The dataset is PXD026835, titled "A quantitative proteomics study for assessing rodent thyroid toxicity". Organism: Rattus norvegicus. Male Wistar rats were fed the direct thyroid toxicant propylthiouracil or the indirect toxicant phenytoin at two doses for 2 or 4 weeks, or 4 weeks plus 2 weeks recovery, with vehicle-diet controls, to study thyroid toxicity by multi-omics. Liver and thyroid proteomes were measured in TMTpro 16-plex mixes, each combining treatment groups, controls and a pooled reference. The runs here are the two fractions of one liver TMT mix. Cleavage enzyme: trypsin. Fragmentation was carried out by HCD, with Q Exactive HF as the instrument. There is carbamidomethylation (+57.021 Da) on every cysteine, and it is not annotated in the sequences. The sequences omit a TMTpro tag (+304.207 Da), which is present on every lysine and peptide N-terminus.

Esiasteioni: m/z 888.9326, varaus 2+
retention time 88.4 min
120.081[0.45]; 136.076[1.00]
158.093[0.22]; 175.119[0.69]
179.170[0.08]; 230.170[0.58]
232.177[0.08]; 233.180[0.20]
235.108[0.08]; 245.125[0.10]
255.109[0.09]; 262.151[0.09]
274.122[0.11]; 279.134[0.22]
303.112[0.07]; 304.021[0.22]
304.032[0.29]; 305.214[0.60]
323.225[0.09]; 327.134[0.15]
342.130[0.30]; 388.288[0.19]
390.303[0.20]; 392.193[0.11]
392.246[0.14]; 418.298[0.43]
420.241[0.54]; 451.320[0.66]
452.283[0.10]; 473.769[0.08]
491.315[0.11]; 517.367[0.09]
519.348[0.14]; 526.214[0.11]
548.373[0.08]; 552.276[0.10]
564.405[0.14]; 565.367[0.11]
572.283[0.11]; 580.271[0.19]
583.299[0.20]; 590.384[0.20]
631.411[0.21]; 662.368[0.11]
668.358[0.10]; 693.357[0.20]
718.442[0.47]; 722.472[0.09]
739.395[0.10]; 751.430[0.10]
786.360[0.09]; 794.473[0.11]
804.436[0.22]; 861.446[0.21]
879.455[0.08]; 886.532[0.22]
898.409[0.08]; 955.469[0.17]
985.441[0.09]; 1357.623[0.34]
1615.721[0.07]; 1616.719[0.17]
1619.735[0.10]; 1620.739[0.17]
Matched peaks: y1 175.119; y2 262.151; y4 572.283; y6 898.409; y7 985.441; y10 1357.623; b1 420.241; b2 580.271; b3 693.357; b5 879.455; y1-NH3 158.093; y2-NH3 245.125; y3-NH3 392.193; b5-H2O 861.446; a1 392.246; a2 552.276; imm(F) 120.081; imm(Y) 136.076; whole tag 305.214
Best match: DCLVSYYYFSR - secure
Modified residues: only the fixed ones | Monoisotopic mass: 1775.8513 Da | Error: -0.4 ppm | Matched intensity: 40% | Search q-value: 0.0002